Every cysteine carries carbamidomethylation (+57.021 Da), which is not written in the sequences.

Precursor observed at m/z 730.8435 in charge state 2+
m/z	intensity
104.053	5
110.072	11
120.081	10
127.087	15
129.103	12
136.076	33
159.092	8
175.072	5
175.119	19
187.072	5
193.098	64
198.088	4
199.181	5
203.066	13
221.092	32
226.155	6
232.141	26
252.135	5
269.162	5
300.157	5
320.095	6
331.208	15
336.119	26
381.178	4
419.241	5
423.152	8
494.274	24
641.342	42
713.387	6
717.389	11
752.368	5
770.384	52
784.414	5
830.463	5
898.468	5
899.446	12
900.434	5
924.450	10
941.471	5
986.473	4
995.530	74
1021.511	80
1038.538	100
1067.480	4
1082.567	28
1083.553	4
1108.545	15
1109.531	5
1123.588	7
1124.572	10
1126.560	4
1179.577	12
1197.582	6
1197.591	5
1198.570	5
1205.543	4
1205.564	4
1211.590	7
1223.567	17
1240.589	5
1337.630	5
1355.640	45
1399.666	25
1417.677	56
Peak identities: 120.08 -> immonium F; 136.08 -> immonium Y; 175.07 -> int(DS-CO); 175.12 -> y1+; 193.10 -> a2+; 203.07 -> int(DS); 221.09 -> b2+; 232.14 -> y2+; 269.16 -> int(PK(carb)); 331.21 -> y3+; 336.12 -> b3+; 423.15 -> b4+; 494.27 -> y4+; 641.34 -> y5+; 752.37 -> y6-H2O+; 770.38 -> y6+; 1021.51 -> y8-NH3+; 1038.54 -> y8+; 1108.55 -> y9-NH3+; 1223.57 -> y10-NH3+; 1240.59 -> y10+
Match: GYDSPK(carb)EFYVGR (0.90)
PTMs: carbamylation on K6
Calculated monoisotopic mass: 1459.6732 Da
Error: -0.5 ppm
Bond coverage: 9 of 11
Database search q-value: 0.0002
Order not shown by the fragments: G1-Y2, P5-K6

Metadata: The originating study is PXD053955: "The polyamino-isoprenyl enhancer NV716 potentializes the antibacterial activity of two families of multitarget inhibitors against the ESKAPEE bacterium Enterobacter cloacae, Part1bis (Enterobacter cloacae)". The origin of the sample is Enterobacter cloacae. Sample details: strain: ATCC 23355; material: cell lysate; extract: streptavidin enrichment of click-labelled proteins. Digestion of the proteins employed trypsin. Which instrument? Q Exactive Plus. The software merged each recognised isotope cluster into one peak at charge 1.